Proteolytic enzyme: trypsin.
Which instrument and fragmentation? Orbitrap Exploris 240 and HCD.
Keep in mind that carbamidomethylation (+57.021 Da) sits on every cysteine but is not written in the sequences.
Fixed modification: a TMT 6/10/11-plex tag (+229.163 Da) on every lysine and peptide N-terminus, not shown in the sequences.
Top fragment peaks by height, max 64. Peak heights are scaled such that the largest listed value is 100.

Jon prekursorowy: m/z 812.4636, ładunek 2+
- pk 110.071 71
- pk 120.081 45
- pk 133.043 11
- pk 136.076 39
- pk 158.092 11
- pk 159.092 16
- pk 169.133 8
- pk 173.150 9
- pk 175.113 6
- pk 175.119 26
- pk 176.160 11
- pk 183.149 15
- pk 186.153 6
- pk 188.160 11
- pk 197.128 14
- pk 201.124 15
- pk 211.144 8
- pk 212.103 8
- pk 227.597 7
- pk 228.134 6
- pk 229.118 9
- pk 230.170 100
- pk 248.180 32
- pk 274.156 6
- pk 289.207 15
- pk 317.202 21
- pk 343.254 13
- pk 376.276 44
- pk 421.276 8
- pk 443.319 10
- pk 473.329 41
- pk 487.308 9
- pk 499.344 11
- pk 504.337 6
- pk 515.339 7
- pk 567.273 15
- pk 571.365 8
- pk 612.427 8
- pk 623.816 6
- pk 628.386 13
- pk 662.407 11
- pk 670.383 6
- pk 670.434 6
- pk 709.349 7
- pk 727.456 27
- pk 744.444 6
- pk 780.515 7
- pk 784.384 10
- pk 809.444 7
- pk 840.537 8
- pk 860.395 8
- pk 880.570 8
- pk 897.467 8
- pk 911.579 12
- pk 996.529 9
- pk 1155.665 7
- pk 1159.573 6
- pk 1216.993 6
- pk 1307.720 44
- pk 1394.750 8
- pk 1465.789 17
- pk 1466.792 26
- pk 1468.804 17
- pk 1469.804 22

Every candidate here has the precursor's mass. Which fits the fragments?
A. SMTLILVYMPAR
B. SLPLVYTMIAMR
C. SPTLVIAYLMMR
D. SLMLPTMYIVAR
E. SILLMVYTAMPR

Selected: C, SPTLVIAYLMMR. Compare the matched b and y ions: 3 for A, 3 for B, 10 for C, 3 for D and 3 for E.

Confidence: 99%
Assignments:
- imm Y, 136.076
- y1-17, 158.092
- y1, 175.119
- intact tag, 230.170
- a1, 289.207
- b1, 317.202
- a3, 487.308
- b4, 628.386
- b5, 727.456
- y6, 784.384
- b6, 840.537
- y7, 897.467
- b7, 911.579
- y8, 996.529
- y11, 1307.720